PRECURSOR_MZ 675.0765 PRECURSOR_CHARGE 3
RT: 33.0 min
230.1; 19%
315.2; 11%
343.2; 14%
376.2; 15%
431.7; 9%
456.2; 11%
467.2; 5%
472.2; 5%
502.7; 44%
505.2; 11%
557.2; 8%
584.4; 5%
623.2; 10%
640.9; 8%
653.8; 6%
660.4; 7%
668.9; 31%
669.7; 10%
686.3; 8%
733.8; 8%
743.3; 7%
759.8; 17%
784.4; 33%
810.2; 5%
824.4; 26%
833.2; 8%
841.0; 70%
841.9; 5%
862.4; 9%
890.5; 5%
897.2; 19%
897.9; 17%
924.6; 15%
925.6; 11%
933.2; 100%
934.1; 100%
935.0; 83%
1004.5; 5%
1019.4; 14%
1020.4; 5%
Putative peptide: (tmt)-IITEGFEAAK(tmt)EK(tmt) (99%)
Mass error: +5.3 ppm
Cleavages seen: 11 of 11
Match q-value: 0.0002
From protein: T-complex protein 1 subunit zeta (CCT6A, P40227)
Taxon: Homo sapiens
Annotated peaks: 315.2 (a1+) | 343.2 (b1+) | 376.2 (y1+) | 431.7 (y3++) | 456.2 (b2+) | 467.2 (y4++) | 502.7 (y5++) | 505.2 (y2+) | 557.2 (b3+) | 640.9 (y7++) | 660.4 (y8-H2O++) | 668.9 (p-H2O+++) | 686.3 (b4+) | 733.8 (y9++) | 743.3 (b5+) | 759.8 (b10++) | 784.4 (y10++) | 824.4 (b11++) | 841.0 (y11++) | 862.4 (y3+) | 890.5 (b6+) | 1004.5 (y5+) | 1019.4 (b7+) | 1020.4 (b7+ 13C)

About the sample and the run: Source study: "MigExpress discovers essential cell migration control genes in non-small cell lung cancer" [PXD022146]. Sample from Homo sapiens. Sample details: material: cultured cells (cell lysate); medium: RPMI with 10% FBS. The digestion used trypsin. Spectra from Orbitrap Fusion Lumos, fragmentation method CID. Expect fragment mass errors of up to 0.5 m/z.